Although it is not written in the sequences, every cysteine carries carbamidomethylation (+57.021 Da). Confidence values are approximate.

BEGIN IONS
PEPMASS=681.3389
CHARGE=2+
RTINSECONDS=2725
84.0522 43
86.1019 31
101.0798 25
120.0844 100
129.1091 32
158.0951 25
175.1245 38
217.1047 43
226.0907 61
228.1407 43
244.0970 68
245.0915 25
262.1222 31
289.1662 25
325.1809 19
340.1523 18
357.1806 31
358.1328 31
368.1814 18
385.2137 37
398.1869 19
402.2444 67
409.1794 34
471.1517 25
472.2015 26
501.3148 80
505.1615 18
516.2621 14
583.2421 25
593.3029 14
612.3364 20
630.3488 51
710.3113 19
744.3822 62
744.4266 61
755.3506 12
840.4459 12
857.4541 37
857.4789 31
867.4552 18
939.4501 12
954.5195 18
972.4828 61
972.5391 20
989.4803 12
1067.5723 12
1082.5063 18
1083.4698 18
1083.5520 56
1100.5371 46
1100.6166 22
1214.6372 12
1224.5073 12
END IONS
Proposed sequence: FNQDLNEVLNR
P(correct): 0.99
Modifications: none; Calculated mass: 1360.6735 Da; Intensity explained: 52%; Bond coverage: 10 of 10; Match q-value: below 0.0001; Precursor neutral mass: 1360.663 Da
Explained peaks: 120.0844 [a1+], 501.3148 [y4+], 402.2444 [y3+], 744.3822 [y6+], 972.4828 [y8+], 1083.5520 [y9-NH3+], 630.3488 [y5+], 1100.5371 [y9+], 175.1245 [y1+], 385.2137 [y3-NH3+], 262.1222 [b2+], 357.1806 [internal-QDL], 358.1328 [internal-NQD], 857.4789 [y7+], 472.2015 [internal-DLNE], 158.0951 [y1-NH3+], 245.0915 [b2-NH3+], 289.1662 [y2+], 612.3364 [y5-H2O+], 954.5195 [y8-H2O+], 840.4459 [y7-NH3+], 1214.6372 [y10+]

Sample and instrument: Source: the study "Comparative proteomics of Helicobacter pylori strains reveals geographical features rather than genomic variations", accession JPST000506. The sample: organism: Helicobacter pylori. The protein sample was treated with trypsin for digestion.